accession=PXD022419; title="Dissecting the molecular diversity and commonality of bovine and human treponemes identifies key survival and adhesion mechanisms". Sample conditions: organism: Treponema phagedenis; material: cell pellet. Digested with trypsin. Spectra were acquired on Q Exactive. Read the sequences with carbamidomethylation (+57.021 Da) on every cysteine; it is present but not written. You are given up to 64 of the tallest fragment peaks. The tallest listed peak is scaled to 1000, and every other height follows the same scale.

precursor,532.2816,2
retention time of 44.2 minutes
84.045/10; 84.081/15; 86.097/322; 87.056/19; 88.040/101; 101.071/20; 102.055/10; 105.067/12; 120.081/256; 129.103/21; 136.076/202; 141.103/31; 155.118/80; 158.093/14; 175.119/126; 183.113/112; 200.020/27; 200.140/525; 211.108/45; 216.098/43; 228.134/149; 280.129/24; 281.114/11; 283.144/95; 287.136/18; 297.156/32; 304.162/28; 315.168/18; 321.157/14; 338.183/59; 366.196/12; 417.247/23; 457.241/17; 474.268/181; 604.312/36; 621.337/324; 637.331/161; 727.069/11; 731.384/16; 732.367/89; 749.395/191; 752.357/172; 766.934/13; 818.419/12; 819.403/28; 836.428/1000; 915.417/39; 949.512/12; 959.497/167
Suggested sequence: NLSQFGLER (almost certain, 99%)
Error: +2.7 ppm
Bond coverage: 8 of 8
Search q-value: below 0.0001
From protein: Oxidoreductase, short chain dehydrogenase/reductase family protein (FUT82_04375, A0A0B7GW07)
Measured neutral mass: 1062.549 Da
Ion assignments: imm. E-H2O (84.045) | imm. L/I (86.097) | a1 (87.056) | imm. Q (101.071) | imm. E (102.055) | imm. F (120.081) | y1-NH3 (158.093) | y1 (175.119) | a2 (200.140) | b2-NH3 (211.108) | internal SQ (216.098) | b2 (228.134) | y2-NH3 (287.136) | b3-H2O (297.156) | y2 (304.162) | b3 (315.168) | y6-H2O^2 (366.196) | y3 (417.247) | y4-NH3 (457.241) | y4 (474.268) | y5-NH3 (604.312) | y5 (621.337) | y6-H2O (731.384) | y6-NH3 (732.367) | y6 (749.395) | y7-H2O (818.419) | y7-NH3 (819.403) | y7 (836.428) | y8 (949.512)